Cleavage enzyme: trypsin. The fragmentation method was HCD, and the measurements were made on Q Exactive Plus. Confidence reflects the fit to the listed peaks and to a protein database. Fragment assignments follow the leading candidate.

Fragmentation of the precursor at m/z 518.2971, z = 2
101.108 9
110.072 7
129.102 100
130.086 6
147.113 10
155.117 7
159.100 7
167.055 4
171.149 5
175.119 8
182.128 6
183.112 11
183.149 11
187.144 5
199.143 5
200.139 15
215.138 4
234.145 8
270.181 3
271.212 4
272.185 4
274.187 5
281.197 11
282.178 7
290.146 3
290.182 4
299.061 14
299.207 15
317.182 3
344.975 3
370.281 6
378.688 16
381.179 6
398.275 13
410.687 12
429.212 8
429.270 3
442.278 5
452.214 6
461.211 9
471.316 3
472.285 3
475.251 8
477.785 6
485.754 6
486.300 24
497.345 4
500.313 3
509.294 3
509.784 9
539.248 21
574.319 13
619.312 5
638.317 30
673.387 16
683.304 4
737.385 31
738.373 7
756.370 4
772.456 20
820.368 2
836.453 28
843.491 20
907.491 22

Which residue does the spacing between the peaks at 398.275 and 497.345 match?
Observed difference: 99.070. Matching residue: valine (V). Residue mass: 99.068.

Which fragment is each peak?
101.108: a1, 129.102: y1-H2O, 130.086: y1-NH3, 147.113: y1, 171.149: int(VV-CO), 182.128: b2-H2O, 183.112: b2-NH3, 199.143: int(VV), 200.139: b2, 234.145: y2, 270.181: int(AVV), 271.212: a3, 281.197: b3-H2O, 282.178: b3-NH3, 299.207: b3, 317.182: y3-CH4SO, 370.281: a4, 381.179: y3, 398.275: b4, 452.214: y4, 475.251: y5-CH4SO, 486.300: precursor-CH4SO++, 497.345: b5, 509.294: precursor-H2O++, 509.784: precursor-NH3++, 539.248: y5, 574.319: y6-CH4SO, 638.317: y6, 673.387: y7-CH4SO, 737.385: y7, 772.456: y8-CH4SO, 836.453: y8, 843.491: y9-CH4SO, 907.491: y9

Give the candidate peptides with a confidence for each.
- KAVVVSAM(+15.99)SK, 0.99

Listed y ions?
y1, y2, y3, y4, y5, y6, y7, y8 and y9.

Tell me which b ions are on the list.
b2, b3, b4 and b5.